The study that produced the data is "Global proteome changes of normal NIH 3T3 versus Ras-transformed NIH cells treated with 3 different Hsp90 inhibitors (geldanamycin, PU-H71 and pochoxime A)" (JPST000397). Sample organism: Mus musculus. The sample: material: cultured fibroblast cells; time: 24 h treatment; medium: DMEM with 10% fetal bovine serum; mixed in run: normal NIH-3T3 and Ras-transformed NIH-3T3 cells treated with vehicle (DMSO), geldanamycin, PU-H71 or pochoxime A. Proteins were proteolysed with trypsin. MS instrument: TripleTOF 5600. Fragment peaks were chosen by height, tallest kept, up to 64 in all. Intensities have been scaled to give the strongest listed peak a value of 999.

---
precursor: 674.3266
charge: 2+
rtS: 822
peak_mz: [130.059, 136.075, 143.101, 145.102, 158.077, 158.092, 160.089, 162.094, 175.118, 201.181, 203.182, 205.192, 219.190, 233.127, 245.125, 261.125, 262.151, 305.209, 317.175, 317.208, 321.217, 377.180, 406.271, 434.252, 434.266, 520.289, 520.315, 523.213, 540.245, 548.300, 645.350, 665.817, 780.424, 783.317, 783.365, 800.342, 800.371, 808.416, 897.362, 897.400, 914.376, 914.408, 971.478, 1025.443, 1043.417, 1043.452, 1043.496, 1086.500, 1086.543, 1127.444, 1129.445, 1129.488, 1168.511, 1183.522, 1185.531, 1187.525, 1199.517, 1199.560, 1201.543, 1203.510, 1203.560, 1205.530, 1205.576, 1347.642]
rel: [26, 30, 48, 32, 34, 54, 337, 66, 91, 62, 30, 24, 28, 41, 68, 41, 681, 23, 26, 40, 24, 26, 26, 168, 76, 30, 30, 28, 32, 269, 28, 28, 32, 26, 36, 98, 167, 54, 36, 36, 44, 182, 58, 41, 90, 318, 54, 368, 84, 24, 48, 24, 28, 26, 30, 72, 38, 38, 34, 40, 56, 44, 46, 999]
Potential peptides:
1. [iTRAQ8plex]-ENPYYDSR (99%)
Theoretical neutral mass: 1346.6409 Da
Bond coverage: 7 of 7
Neutral mass: 1346.639 Da
Residues whose order the peaks leave open: none
Ions assigned: 175.12 [y(1)]; 262.15 [y(2)]; 377.18 [y(3)]; 540.25 [y(4)]; 800.37 [y(6)]; 914.41 [y(7)]; 434.25 [b(1)]; 548.30 [b(2)]; 645.35 [b(3)]; 808.42 [b(4)]; 971.48 [b(5)]; 1086.50 [b(6)]; 158.09 [y(1)-NH3]; 245.13 [y(2)-NH3]; 523.21 [y(4)-NH3]; 783.32 [y(6)-NH3]; 897.36 [y(7)-NH3]; 780.42 [a(4)]; 665.82 [prec-NH3++]; 1347.64 [prec]; 233.13 [PY-CO internal]; 261.13 [PY internal]; 136.08 [Imm-Y]